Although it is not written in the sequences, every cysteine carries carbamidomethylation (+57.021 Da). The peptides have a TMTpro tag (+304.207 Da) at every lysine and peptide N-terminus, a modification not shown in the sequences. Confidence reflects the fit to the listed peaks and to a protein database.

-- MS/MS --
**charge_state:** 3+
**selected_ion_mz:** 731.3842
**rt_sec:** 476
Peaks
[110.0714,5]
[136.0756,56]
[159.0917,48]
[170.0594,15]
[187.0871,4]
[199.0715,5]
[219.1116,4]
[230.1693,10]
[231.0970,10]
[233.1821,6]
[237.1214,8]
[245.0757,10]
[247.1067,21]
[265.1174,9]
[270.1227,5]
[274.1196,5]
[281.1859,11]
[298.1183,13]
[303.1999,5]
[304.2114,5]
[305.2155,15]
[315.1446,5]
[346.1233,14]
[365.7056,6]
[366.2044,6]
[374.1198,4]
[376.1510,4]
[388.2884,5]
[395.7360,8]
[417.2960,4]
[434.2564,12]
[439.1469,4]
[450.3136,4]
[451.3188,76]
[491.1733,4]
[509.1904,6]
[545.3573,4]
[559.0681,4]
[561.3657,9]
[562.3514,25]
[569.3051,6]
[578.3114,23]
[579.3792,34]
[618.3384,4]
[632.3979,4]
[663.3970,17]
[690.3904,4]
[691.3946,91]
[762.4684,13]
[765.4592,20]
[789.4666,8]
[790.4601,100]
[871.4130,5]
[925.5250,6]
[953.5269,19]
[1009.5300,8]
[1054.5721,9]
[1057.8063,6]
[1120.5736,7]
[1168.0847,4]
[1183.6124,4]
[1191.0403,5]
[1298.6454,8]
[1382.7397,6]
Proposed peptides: {"ESGLVYTEDEWQK": "99%"}
Modified residues: only the fixed ones | Molecular formula: C86[13C]14H152N18[15N]4O32 | Calculated monoisotopic mass: 2191.1294 Da | Cleavages seen: 11 of 12 | Source protein: OTU domain-containing protein 7B (OTUD7B, Q6GQQ9) | Position in protein: 244-256 | Stretches of unproven order: S2-G3
Assignments: 136.0756 Y immonium | 159.0917 W immonium | 231.0970 TE internal | 237.1214 YT-CO internal | 245.0757 ED internal | 247.1067 YT-H2O internal | 265.1174 YT internal | 305.2155 intact tag | 315.1446 WQ internal | 346.1233 TED internal | 374.1198 EDE internal | 434.2564 b1 | 451.3188 y1 | 509.1904 YTED internal | 561.3657 y2-H2O | 562.3514 y2-NH3 | 578.3114 b3 | 579.3792 y2 | 663.3970 a4 | 691.3946 b4 | 762.4684 a5 | 765.4592 y3 | 790.4601 b5 | 953.5269 b6 | 1009.5300 y5 | 1054.5721 b7 | 1183.6124 b8 | 1298.6454 b9

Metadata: The specimen is from Homo sapiens. Sample conditions: run type: fraction series; material: spinal cord tissue; extract: high-pH reversed-phase peptide fraction; fraction: 56. Cleavage enzyme: trypsin. The fragmentation method was HCD, and the measurements were made on Orbitrap Astral.